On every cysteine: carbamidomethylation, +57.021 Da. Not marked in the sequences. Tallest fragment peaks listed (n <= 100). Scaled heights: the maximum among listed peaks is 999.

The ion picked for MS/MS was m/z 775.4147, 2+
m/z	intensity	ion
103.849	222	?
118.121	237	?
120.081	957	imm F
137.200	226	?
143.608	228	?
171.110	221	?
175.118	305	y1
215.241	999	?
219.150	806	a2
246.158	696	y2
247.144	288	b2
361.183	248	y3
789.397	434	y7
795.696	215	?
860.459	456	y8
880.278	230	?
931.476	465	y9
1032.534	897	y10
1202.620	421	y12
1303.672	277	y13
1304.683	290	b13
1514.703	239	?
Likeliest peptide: FVTGLTAAVITDDAR
ID confidence: very high, 99%
Mods: none | Formula: C68H112N18O23 | Mass error: +0.0 ppm | Share of listed intensity explained: 70% | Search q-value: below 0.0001 | Taxon: Mycobacterium tuberculosis

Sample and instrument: Sample origin: Mycobacterium tuberculosis. Proteogenomic and multi-omics characterisation of Mycobacterium tuberculosis strain RUS_B0, a representative of the Beijing B0/W148 cluster, compared with reference strain H37Rv. Label-free proteomics of cultured cells was combined with genome and RNA-seq data to find expression differences, correct gene start sites and identify new genes; the H37Rv proteome came from a separate dataset. Experimental condition: material: cells; medium: Middlebrook 7H9 with OADC; extract: whole-cell lysate, in-gel trypsin digest. The protease used was trypsin. The mass spectrometer was Q Exactive.